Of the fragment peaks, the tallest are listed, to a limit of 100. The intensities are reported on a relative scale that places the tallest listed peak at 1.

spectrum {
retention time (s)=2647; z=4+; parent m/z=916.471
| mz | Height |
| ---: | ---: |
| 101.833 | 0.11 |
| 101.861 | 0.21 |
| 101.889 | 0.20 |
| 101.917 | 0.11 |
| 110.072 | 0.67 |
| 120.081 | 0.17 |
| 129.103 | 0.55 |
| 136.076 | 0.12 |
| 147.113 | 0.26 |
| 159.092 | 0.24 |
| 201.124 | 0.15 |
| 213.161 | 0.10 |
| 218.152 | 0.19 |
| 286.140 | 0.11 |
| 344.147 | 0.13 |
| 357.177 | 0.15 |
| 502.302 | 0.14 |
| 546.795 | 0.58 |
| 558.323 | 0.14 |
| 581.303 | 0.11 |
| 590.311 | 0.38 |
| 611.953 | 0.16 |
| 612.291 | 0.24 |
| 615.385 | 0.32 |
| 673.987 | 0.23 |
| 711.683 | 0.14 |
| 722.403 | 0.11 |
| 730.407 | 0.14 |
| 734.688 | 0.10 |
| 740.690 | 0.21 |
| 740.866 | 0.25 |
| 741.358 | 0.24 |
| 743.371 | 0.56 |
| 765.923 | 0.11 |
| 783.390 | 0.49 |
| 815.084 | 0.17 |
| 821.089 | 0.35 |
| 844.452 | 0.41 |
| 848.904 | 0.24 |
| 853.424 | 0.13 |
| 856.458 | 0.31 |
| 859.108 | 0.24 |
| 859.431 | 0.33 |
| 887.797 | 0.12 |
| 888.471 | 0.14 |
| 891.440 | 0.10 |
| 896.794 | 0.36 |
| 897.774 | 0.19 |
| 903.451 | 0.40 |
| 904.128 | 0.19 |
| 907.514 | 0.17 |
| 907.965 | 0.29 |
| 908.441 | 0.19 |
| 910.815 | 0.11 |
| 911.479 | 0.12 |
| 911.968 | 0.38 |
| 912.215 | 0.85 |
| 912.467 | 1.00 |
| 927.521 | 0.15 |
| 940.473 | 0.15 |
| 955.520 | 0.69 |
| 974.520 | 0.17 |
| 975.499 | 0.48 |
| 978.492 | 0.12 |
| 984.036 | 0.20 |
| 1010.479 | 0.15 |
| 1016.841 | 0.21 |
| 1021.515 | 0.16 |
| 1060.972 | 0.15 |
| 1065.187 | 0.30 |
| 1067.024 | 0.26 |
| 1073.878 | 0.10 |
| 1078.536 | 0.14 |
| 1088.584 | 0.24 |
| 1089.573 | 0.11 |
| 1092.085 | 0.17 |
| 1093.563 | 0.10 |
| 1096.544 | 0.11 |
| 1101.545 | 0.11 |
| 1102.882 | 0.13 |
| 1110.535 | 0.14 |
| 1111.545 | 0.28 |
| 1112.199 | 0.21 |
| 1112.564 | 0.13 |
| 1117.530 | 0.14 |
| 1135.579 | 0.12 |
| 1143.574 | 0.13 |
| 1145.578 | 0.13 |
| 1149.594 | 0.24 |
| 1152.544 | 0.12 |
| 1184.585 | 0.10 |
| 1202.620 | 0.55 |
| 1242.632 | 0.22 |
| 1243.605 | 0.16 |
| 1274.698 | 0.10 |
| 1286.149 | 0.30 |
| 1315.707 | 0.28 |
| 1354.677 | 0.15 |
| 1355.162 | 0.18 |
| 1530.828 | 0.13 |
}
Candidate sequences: {"LRDSVGDIVHSWDSEHWLSKINLMNDLGNLAK": 0.50, "LRDSVGDIVHSWDSEHWISKINLMNDLGNLAK": 0.50}
These differ only by I and L, which have the same mass.
Peaks accounted for for the first candidate: 110.072 H immonium; 129.103 y1-H2O; 147.113 y1; 159.092 W immonium; 201.124 y2-NH3; 213.161 int. IV; 218.152 y2; 286.140 int. GDI; 502.302 y5; 546.795 b10(2+); 581.303 b11-H2O(2+); 590.311 b11(2+); 611.953 b16(3+); 612.291 b16(3+) iso1; 615.385 y6; 673.987 b17(3+); 711.683 b18(3+); 722.403 y13(2+); 730.407 y7; 740.690 b19(3+); 740.866 b13(2+); 743.371 b7; 765.923 y14(2+); 783.390 b20(3+); 821.089 b21(3+); 844.452 y8; 848.904 b15(2+); 856.458 b8; 859.108 b22(3+); 896.794 b23(3+); 903.451 y23(3+); 908.441 b16-H2O(2+); 911.968 parent-H2O(4+); 912.215 parent-NH3(4+); 912.467 parent-NH3(4+) iso1; 940.473 b24(3+); 955.520 b9; 975.499 y9; 978.492 b25(3+); 984.036 y17(2+); 1010.479 b17(2+); 1016.841 b26(3+); 1067.024 b18(2+); 1088.584 y10; 1092.085 y19(2+); 1093.563 y29(3+); 1101.545 b19-H2O(2+); 1110.535 b19(2+); 1111.545 b29(3+); 1149.594 y20(2+); 1202.620 y11; 1242.632 y21(2+); 1286.149 y22(2+); 1315.707 y12; 1354.677 y23(2+); 1530.828 y14

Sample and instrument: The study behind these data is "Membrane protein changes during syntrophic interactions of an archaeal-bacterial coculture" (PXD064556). The study covers Nitratidesulfovibrio vulgaris str. Hildenborough and Methanococcus maripaludis S2. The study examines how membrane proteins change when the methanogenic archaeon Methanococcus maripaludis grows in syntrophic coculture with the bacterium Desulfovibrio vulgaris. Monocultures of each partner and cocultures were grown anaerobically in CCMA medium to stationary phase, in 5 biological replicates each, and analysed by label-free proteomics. Sample conditions: treatment: monoculture; material: whole cells; medium: CCMA medium, anaerobic, 37 °C; time: stationary phase. enzyme=trypsin. Acquisition: HCD on Orbitrap Exploris 480.